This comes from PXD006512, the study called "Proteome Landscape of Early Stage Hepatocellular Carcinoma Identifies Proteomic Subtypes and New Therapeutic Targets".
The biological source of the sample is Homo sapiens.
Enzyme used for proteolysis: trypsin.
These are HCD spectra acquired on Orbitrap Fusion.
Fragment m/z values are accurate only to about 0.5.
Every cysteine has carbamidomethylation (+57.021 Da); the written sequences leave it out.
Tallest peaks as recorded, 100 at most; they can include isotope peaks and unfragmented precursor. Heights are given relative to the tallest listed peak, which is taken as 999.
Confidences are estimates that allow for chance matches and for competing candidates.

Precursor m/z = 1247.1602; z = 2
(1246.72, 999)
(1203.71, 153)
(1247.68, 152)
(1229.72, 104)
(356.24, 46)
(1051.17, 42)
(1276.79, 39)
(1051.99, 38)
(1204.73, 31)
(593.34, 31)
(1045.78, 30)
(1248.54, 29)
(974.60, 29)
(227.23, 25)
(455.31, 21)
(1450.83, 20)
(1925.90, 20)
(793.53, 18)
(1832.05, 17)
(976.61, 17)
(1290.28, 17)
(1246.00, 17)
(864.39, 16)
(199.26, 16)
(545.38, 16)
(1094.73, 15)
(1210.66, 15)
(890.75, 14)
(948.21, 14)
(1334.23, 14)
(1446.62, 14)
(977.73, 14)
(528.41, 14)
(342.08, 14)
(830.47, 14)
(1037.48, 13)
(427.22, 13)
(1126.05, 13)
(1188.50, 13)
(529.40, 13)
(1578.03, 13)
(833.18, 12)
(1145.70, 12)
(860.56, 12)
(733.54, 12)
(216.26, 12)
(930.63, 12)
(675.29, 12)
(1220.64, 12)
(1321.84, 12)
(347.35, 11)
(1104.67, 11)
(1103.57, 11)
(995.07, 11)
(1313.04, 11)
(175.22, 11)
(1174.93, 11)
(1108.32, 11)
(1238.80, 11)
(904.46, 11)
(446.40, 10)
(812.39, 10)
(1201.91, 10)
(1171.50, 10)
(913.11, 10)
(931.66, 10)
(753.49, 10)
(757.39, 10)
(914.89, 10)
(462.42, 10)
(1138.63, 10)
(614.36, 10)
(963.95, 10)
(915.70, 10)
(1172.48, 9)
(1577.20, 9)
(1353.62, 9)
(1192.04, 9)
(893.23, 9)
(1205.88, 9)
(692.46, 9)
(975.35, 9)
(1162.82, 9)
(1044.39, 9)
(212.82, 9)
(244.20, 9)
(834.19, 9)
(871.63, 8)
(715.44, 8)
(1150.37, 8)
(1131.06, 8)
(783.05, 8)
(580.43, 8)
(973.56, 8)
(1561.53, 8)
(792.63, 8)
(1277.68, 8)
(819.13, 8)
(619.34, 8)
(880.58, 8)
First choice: LLEVIPSQYSSPTTIATVMN(deam)LSK
Probability correct: 98%
Runners-up: n/a
Elemental formula: C111H185N25O37S
Precursor mass error: -1.0 ppm
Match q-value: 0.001
Protein match: Peroxisomal bifunctional enzyme (EHHADH, Q08426)
Taxon: Homo sapiens
Measured neutral mass: 2492.306 Da
Fragment ions: a_2+ at 199.26 | y_2-H2O+ at 216.26 | b_2+ at 227.23 | y_3+ at 347.35 | b_3+ at 356.24 | b_4+ at 455.31 | y_4+ at 462.42 | y_5+ at 593.34 | y_6-NH3+ at 675.29 | y_6+ at 692.46 | y_7+ at 793.53 | y_8+ at 864.39 | y_16++ at 871.63 | b_8+ at 880.58 | y_12+ at 1276.79 | y_12+ 13C at 1277.68 | y_14+ at 1450.83 | y_18+ at 1925.90